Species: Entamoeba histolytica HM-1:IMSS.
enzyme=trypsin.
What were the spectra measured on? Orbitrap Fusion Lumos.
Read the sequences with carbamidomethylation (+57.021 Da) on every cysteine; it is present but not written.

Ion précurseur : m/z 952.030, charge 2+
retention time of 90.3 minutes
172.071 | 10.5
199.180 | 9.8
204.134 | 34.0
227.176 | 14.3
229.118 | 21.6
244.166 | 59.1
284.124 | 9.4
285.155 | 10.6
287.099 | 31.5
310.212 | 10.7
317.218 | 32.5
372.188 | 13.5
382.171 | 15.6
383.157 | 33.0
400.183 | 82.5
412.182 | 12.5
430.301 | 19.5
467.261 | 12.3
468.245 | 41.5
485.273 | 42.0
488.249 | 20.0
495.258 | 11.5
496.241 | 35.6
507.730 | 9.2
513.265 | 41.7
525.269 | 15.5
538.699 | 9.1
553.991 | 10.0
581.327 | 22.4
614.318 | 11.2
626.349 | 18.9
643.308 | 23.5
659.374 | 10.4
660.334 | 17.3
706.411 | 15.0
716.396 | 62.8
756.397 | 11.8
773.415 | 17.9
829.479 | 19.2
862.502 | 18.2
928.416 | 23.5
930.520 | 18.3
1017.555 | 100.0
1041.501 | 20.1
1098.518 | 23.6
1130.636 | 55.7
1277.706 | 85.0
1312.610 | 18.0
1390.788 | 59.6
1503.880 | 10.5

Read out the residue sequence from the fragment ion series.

A neutral mass of 1902.045 Da follows from the precursor at m/z 952.030 with charge 2+.

y ladder as read from the C-terminus, with water plus a proton (19.018) as the base:
y2 204.134: +185.116 = a gap that could be G + K
y3 317.218: +113.084 = L/I
y4 430.301: +113.083 = L/I
y6 659.374: +229.073 = a gap that could be D + N
y7 716.396: +57.022 = G
y8 829.479: +113.083 = L/I
y9 930.520: +101.041 = T
y10 1017.555: +87.035 = S
y11 1130.636: +113.081 = L/I
y12 1277.706: +147.070 = F
y13 1390.788: +113.082 = L/I
y14 1503.880: +113.092 = L/I
Spacing between the final y ion and MH+: 399.17 = a gap, left open

Start at 1.007 (a proton) and follow the b series from the N-terminus:
b? 285.155: +284.148 = a gap that could be Q + R
b? 400.183: +115.028 = D
b? 513.265: +113.082 = L/I
b? 626.349: +113.084 = L/I
b? 773.415: +147.066 = F

Reading, N- to C-terminus: <gap 284.148>DLLFLSTLG<gap 229.073>LL<gap 185.116> (unresolved stretches are given as masses). Mass does not tell L from I, so L stands for either.

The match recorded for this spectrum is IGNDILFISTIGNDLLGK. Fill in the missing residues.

The gap of 284.148 is IGN, calculated 284.148.
The gap of 229.073 is ND, calculated 229.070.
The gap of 185.116 is GK, calculated 185.116.
Total: 1902.046 Da calculated, 1902.045 Da from the precursor.

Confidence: 99%
What each peak is: {"GN internal": 172.071, "IL-CO internal": 199.180, "y2": 204.134, "IL internal": 227.176, "DI internal": 229.118, "b3": 285.155, "GND internal": 287.099, "y3": 317.218, "a4": 372.188, "b4-H2O": 382.171, "b4-NH3": 383.157, "b4": 400.183, "y4": 430.301, "a5": 485.273, "b5-H2O": 495.258, "b5-NH3": 496.241, "b5": 513.265, "b6": 626.349, "y6": 659.374, "y7": 716.396, "b7-NH3": 756.397, "b7": 773.415, "y8": 829.479, "y9": 930.520, "y10": 1017.555, "y11": 1130.636, "y12": 1277.706, "y13": 1390.788, "y14": 1503.880}